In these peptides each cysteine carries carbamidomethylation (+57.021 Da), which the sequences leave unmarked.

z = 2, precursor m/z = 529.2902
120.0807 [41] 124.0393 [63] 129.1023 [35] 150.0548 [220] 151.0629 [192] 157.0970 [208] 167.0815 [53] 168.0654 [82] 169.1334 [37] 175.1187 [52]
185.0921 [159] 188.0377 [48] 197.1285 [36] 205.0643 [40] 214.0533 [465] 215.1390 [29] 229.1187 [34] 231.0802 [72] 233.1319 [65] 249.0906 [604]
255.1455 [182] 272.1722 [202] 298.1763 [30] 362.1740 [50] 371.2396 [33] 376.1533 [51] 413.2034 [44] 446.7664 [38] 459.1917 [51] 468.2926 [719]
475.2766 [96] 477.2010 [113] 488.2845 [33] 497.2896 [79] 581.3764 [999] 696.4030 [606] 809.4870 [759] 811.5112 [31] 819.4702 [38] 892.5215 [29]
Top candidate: TM[+15.9949]IDLPVPR
Estimated confidence: 99%
Close rivals: none
Mods: oxidation on M2 | Precursor mass error: +2.0 ppm | Explained intensity: 74% | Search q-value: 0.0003
Ions assigned: y1 (175.1187) | y2 (272.1722) | y3 (371.2396) | y4 (468.2926) | y5 (581.3764) | y6 (696.4030) | y7 (809.4870) | b2 (249.0906) | b3 (362.1740) | b4 (477.2010) | y2-NH3 (255.1455) | y8-CH4SO (892.5215) | b2-CH4SO (185.0921) | b2-H2O (231.0802) | b3-CH4SO (298.1763) | b4-CH4SO (413.2034) | b4-H2O (459.1917) | parent-CH4SO++ (497.2896) | int(PV-CO) (169.1334) | int(PV) (197.1285) | int(ID) (229.1187) | int(M[+15.9949]ID) (376.1533)

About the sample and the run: The digesting enzyme was trypsin. Fragmentation was carried out by HCD, with Orbitrap Exploris 480 as the instrument.